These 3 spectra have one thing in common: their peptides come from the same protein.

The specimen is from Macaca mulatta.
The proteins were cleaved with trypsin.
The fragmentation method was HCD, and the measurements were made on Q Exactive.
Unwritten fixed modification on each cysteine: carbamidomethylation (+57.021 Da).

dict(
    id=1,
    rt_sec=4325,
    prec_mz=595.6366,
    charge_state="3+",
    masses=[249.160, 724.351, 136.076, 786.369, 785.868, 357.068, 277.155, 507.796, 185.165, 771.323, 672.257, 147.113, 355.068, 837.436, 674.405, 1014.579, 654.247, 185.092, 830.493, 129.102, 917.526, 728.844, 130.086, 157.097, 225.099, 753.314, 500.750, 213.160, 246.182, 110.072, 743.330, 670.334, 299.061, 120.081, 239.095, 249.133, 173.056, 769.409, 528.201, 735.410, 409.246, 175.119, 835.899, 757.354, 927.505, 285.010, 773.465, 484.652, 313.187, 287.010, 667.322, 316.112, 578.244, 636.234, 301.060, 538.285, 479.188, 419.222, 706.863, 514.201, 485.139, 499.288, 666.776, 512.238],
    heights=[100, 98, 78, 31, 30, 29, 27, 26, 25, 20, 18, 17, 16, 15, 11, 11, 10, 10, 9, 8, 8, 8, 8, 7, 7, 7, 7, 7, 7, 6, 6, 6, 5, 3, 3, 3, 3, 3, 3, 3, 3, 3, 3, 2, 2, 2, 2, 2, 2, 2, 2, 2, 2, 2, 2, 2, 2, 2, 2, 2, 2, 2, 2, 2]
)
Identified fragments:
- imm. H, 110.072
- y1-H2O, 129.102
- y1-NH3, 130.086
- y1, 147.113
- b2, 225.099
- y2, 246.182
- y10-NH3++, 499.288
- y10++, 507.796
- b5, 528.201
- b7-H2O, 654.247
- b7, 672.257
- y6, 674.405
- a8, 743.330
- b8-H2O, 753.314
- b8, 771.323
- y7, 773.465
- y8, 830.493
- y9, 917.526
- y10, 1014.579
Candidate: SHTSDSGVPSGVTEVVVK
Probability: 0.99

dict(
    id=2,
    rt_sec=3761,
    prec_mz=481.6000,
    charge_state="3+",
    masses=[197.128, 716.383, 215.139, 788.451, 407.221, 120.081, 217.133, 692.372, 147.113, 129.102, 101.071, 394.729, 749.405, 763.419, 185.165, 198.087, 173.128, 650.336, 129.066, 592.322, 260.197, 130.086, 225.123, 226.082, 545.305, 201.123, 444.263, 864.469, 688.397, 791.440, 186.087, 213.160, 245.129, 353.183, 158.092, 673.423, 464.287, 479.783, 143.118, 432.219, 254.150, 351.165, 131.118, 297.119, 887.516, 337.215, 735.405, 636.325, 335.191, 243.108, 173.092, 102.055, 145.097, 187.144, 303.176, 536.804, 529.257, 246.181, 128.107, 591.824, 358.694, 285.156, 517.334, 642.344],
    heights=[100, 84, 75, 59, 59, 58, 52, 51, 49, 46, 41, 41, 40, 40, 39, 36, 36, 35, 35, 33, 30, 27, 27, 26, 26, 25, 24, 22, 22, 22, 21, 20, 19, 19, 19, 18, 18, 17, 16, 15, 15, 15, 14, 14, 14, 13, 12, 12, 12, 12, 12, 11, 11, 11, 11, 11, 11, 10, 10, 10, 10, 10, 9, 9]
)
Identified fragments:
- imm. Q, 101.071
- a1, 102.055
- y1-H2O, 129.102
- y1-NH3, 130.086
- y1, 147.113
- a2, 215.139
- b2-H2O, 225.123
- y2, 260.197
- int(NAV), 285.156
- y6++, 337.215
- b3-H2O, 353.183
- y7++, 394.729
- y8++, 444.263
- y9++, 479.783
- y4, 517.334
- y10++, 536.804
- y11-H2O++, 591.824
- y11-NH3++, 592.322
- y6, 673.423
- y7, 788.451
- y8, 887.516
Candidate: EIQNAVN[+0.9840]GVKEIK
Probability: 0.99

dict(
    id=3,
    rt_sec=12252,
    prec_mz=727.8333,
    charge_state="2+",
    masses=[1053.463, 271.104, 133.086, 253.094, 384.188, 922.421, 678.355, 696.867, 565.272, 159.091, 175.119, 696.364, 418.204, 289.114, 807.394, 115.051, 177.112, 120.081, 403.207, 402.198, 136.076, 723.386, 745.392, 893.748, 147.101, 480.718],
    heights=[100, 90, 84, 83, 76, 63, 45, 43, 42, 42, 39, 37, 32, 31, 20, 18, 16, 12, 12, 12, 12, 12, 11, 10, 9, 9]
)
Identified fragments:
- b1, 115.051
- imm. F, 120.081
- y1, 175.119
- b3-H2O, 271.104
- b3, 289.114
- b4-H2O, 384.188
- b4, 402.198
- y3, 418.204
- y4, 565.272
- y5, 678.355
- y6, 807.394
- y7, 922.421
- y8, 1053.463
Candidate: [+43.0058]-ASSIMDELFQDR
Probability: 0.90

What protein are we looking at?
Clusterin (CLU, A0A5F7ZJ02).

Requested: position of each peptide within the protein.
EIQNAVNGVKEIK (85-97), ASSIMDELFQDR (223-234), SHTSDSGVPSGVTEVVVK (431-448).

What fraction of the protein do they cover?
Sequence coverage is 9% (43 of 489 residues).